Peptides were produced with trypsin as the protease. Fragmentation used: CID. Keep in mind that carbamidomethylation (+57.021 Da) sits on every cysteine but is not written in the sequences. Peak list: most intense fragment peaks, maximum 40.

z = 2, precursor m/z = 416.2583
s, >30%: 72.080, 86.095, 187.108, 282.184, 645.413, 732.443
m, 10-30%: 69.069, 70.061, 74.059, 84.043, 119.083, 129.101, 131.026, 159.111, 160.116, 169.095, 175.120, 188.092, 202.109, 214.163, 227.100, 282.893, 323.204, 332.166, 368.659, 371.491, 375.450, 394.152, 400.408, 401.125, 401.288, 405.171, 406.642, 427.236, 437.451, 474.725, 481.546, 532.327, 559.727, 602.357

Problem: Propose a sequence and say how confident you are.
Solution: VSLMLLR (near certain)

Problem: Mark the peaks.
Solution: Imm-L/I 86.095, Imm-V 72.080, y6 732.443, y5 645.413, b3-H2O 282.184, b2 187.108, y1 175.120, b2-H2O 169.095, y3 401.288, y4 532.327, a2 159.111, int(SLM) 332.166

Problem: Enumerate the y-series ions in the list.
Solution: y1, y3, y4, y5 and y6.